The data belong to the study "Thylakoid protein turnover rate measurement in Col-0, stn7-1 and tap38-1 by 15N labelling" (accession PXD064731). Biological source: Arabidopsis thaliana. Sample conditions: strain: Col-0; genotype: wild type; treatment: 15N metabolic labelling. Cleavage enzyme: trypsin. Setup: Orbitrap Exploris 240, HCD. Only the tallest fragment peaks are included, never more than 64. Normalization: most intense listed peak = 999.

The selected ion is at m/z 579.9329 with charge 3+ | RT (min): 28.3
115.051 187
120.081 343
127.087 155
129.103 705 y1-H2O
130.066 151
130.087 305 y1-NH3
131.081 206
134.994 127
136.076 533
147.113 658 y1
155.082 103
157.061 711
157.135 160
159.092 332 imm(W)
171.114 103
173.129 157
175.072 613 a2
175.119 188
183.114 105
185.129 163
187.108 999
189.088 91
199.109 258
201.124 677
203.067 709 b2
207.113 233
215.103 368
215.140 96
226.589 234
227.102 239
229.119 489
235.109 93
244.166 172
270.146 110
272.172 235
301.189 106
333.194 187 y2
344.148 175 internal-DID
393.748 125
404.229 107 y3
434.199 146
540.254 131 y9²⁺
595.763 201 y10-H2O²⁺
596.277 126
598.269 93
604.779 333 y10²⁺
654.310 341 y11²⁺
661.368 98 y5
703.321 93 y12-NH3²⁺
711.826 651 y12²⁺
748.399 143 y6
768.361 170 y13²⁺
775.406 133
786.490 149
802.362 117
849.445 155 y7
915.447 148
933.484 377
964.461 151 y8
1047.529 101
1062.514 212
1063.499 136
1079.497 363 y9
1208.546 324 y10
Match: SDIDVEDDTSKEAWK [confident]
Mods: none | Theoretical neutral mass: 1736.7741 Da | Mass error: +1.6 ppm | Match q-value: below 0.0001